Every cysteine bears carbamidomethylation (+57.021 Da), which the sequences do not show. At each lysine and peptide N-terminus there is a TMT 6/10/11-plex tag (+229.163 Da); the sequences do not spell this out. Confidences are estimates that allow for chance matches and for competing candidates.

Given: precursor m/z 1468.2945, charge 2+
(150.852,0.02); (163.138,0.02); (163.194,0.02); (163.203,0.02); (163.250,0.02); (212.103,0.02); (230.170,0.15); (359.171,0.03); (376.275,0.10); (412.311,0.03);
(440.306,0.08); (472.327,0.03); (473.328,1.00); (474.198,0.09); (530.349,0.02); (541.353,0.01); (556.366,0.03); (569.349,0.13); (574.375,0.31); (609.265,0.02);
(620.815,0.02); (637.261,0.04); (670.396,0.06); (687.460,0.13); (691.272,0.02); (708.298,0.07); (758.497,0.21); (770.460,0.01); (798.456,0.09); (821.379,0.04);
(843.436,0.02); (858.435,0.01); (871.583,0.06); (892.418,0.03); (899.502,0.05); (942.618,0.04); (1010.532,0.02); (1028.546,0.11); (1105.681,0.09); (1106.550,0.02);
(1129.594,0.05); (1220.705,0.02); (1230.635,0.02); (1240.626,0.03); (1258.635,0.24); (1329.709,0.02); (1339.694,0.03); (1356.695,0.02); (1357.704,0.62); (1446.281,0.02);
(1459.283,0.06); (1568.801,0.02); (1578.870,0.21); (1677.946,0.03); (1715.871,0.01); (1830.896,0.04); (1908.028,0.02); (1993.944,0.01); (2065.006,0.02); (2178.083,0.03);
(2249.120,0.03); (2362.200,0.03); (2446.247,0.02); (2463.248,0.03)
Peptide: PIETQTETEVPNFDYAIALTPK (prob. 0.99)
Modifications: only the fixed ones
Elemental formula: C128[13C]8H213N27[15N]2O42
Calculated monoisotopic mass: 2934.5632 Da
Explained intensity: 92%
Bond coverage: 19 of 21
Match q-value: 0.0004
Source protein: Pyruvate:ferredoxin oxidoreductase (nifJ, A0ABX6NC80)
Protein's organism: Oceanidesulfovibrio marinus
Stretches of unproven order: P1-I2, P11-N12
Fragment ions: 376.275 y1, 473.328 y2, 574.375 y3, 687.460 y4, 758.497 y5, 871.583 y6, 942.618 y7, 1105.681 y8, 1220.705 y9, 1578.870 y12, 1677.946 y13, 1908.028 y15, 440.306 b2, 569.349 b3, 670.396 b4, 798.456 b5, 899.502 b6, 1028.546 b7, 1129.594 b8, 1258.635 b9, 1357.704 b10, 1568.801 b12, 1715.871 b13, 1830.896 b14, 1993.944 b15, 2065.006 b16, 2178.083 b17, 2249.120 b18, 2362.200 b19, 2463.248 b20, 556.366 y3-H2O, 1010.532 b7-H2O, 1240.626 b9-H2O, 1339.694 b10-H2O, 412.311 a2, 541.353 a3, 770.460 a5, 1230.635 a9, 1329.709 a10, 1459.283 parent-H2O++, 212.103 internal PN, 359.171 internal PNF, 474.198 internal PNFD, 637.261 internal PNFDY, 708.298 internal PNFDYA, 230.170 intact tag

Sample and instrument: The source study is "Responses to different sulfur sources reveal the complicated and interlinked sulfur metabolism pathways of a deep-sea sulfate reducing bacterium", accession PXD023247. Source organism: Oceanidesulfovibrio marinus. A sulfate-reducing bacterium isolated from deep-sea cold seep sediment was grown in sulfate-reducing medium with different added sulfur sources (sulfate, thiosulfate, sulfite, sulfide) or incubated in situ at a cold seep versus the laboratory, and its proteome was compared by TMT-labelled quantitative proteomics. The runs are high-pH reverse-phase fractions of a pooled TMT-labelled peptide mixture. The sample: run type: fraction series; strain: CS1; material: cells. The sample was digested using trypsin. Spectra were recorded on Q Exactive Plus using HCD fragmentation.